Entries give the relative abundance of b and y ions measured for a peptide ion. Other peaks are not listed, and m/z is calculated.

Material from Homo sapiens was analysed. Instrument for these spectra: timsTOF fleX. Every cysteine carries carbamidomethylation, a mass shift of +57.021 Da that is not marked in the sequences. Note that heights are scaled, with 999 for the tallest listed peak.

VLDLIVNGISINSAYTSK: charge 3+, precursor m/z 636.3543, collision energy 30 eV
328.19 410 b_3
385.69 865 y_7 2+
441.27 716 b_4
442.23 954 y_8 2+
498.26 104 y_4
554.35 723 b_5
569.29 432 y_5
653.42 186 b_6
656.33 328 y_6
677.35 753 y_13 2+
770.37 999 y_7
824.49 492 b_8
883.45 239 y_8
937.57 313 b_9
970.48 157 y_9
1024.60 455 b_10
1083.57 179 y_10

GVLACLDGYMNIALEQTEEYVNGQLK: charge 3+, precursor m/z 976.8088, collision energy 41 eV
260.20 404 y_2
270.18 276 b_3
501.25 478 b_5
559.32 308 y_5
614.33 372 b_6
654.83 128 y_11 2+
658.39 383 y_6
729.36 324 b_7
775.89 999 y_13 2+
949.44 330 b_9
950.49 154 y_8
1072.02 133 y_18 2+
1079.54 260 y_9
1180.58 122 y_10
1214.59 324 y_21 2+
1307.61 165 b_12
1308.64 202 y_11
1437.69 287 y_12
1491.73 446 b_14

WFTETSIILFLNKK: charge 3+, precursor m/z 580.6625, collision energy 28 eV
275.21 418 y_2
325.21 819 y_5 2+
334.15 491 b_2
381.75 999 y_6 2+
389.25 450 y_3
502.33 909 y_4
538.35 745 y_9 2+
649.40 672 y_5
653.39 614 y_11 2+
703.92 802 y_12 2+
762.49 557 y_6
777.45 729 y_13 2+
865.41 180 b_7
875.57 401 y_7
988.66 590 y_8
1075.69 98 y_9

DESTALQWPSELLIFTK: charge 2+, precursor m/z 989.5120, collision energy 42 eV
504.19 999 b_5
508.31 403 y_4
617.28 386 b_6
734.48 437 y_6
931.42 730 b_8
1047.61 613 y_9
1233.69 353 y_10

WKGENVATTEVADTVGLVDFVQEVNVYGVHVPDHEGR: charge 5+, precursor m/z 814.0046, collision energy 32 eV
315.18 375 b_2
393.20 933 b_7 2+
494.25 404 b_9 2+
498.24 602 y_4
551.77 683 y_10 2+
558.77 793 b_10 2+
608.30 610 b_11 2+
633.30 558 y_11 2+
643.82 771 b_12 2+
682.84 169 y_12 2+
701.34 683 b_13 2+
710.32 580 y_6
714.36 485 b_6
739.86 558 y_13 2+
751.86 720 b_14 2+
785.39 500 b_7
789.39 573 y_14 2+
801.39 382 b_15 2+
809.39 367 y_7
829.90 800 b_16 2+
853.92 999 y_15 2+
886.44 617 b_8
886.45 309 b_17 2+
917.95 573 y_16 2+
946.45 287 y_8
967.48 426 y_17 2+
987.49 184 b_9
993.49 389 b_19 2+
1041.01 661 y_18 2+
1045.52 411 y_9
1067.03 448 b_20 2+
1098.53 411 y_19 2+
1116.53 330 b_10
1116.56 235 b_21 2+
1180.59 73 b_22 2+
1215.60 294 b_11
1233.11 573 y_22 2+
1245.11 639 b_23 2+

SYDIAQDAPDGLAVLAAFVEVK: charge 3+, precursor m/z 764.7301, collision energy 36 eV
246.18 534 y_2
366.13 689 b_3
474.29 912 y_4
479.21 267 b_4
550.25 474 b_5
621.36 852 y_5
666.38 568 y_13 2+
692.40 990 y_6
714.91 938 y_14 2+
750.43 663 y_15 2+
763.43 999 y_7
793.34 517 b_7
864.37 293 b_8
876.52 835 y_8
907.49 422 y_18 2+
975.59 603 y_9
1046.62 232 y_10
1076.45 353 b_10
1133.47 353 b_11
1159.71 396 y_11
1246.56 448 b_12
1317.60 181 b_13
1416.66 491 b_14

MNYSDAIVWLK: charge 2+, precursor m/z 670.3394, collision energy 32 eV
246.09 715 b_2
260.20 740 y_2
409.15 413 b_3
446.28 706 y_3
496.19 448 b_4
545.34 327 y_4
658.43 594 y_5
682.25 956 b_6
729.47 594 y_6
795.33 215 b_7
844.49 758 y_7
894.40 879 b_8
931.52 947 y_8
1080.48 86 b_9
1094.59 999 y_9
1208.63 190 y_10

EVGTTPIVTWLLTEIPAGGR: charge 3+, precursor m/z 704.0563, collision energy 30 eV
387.19 836 b_4
457.25 867 y_5
457.26 704 y_9 2+
570.34 377 y_6
699.38 612 y_7
797.44 999 b_8
800.43 591 y_8
811.97 438 y_15 2+
913.51 285 y_9
941.53 632 y_18 2+
1084.57 133 b_10
1197.65 704 b_11
1310.74 112 b_12

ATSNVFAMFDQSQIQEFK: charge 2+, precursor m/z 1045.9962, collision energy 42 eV
374.17 732 b_4
423.22 189 y_3
473.24 582 b_5
551.28 771 y_4
620.30 87 b_6
664.37 881 y_5
691.34 999 b_7
792.43 527 y_6
822.38 952 b_8
879.46 519 y_7
969.45 425 b_9
1007.52 496 y_8
1084.48 385 b_10
1122.54 763 y_9
1212.54 425 b_11
1269.61 464 y_10
1400.65 110 y_11
1427.63 220 b_13
1471.69 338 y_12
1618.76 543 y_13
1668.77 810 b_15

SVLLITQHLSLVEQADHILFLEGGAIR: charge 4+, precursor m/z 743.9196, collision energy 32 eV
300.19 193 b_3
413.28 999 b_4
473.28 403 y_5
602.33 399 y_6
715.41 334 y_7
717.42 197 b_13 2+
770.42 416 y_14 2+
834.94 287 y_15 2+
862.48 274 y_8
884.47 369 y_16 2+
892.53 296 b_8
941.02 313 y_17 2+
943.01 236 b_17 2+
975.56 99 y_9
984.53 244 y_18 2+
1041.07 253 y_19 2+
1088.65 120 y_10
1092.64 180 b_10
1129.63 394 b_20 2+
1205.73 274 b_11

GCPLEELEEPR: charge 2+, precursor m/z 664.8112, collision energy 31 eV
272.17 349 y_2
401.21 580 y_3
428.20 999 b_4
530.26 510 y_4
557.24 286 b_5
643.34 692 y_5
686.28 496 b_6
772.38 182 y_6
901.43 510 y_7
1014.51 496 y_8
1057.45 489 b_9
1111.56 482 y_9

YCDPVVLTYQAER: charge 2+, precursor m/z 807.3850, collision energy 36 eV
324.10 502 b_2
375.20 537 y_3
439.13 999 b_3
503.26 440 y_4
536.18 320 b_4
635.25 588 b_5
666.32 337 y_5
734.32 388 b_6
767.37 462 y_6
847.40 508 b_7
880.45 445 y_7
948.45 537 b_8
979.52 554 y_8
1078.59 405 y_9
1175.64 325 y_10
1290.67 177 y_11

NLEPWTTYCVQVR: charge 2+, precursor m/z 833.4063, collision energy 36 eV
228.13 999 b_2
357.18 634 b_3
402.25 536 y_3
454.23 739 b_4
640.31 552 b_5
661.35 625 y_5
741.36 544 b_6
824.41 495 y_6
925.46 179 y_7
1212.58 179 y_9
1309.64 512 y_10